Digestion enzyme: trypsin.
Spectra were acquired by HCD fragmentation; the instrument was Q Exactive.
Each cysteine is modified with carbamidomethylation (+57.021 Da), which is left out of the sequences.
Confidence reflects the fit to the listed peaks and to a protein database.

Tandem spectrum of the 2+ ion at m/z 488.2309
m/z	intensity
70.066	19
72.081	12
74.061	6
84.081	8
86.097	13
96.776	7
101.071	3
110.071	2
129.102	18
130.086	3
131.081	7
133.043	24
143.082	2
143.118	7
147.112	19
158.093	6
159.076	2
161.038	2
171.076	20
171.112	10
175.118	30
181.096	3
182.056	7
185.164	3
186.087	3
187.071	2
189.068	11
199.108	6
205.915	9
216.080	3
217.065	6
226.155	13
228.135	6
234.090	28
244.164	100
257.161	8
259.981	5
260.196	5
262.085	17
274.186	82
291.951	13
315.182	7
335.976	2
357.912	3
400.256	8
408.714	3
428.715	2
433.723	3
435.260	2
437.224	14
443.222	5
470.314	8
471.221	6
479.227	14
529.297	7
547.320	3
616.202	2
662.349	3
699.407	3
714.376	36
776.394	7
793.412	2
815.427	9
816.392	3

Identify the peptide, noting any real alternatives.
1. CTGQEGVPK - 0.99

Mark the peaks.
70.066 is immonium P, 72.081 is immonium V, 74.061 is immonium T, 84.081 is immonium K-NH3, 101.071 is immonium Q, 129.102 is y1-H2O, 130.086 is y1-NH3, 131.081 is int TG-CO, 133.043 is a1, 147.112 is y1, 158.093 is int GQ-CO, 159.076 is int TG, 186.087 is int GQ, 187.071 is int EG, 226.155 is y2-H2O, 234.090 is a2, 244.164 is y2, 262.085 is b2, 400.256 is y4, 479.227 is p-H2O(2+), 529.297 is y5, 616.202 is b6-NH3, 714.376 is y7, 815.427 is y8

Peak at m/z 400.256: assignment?
It is y4 at m/z 400.256: the last 4 residues (GVPK), charge 1+.

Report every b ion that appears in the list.
b2.

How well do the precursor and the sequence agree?
We calculate m/z 488.2318, so the error is -1.9 ppm.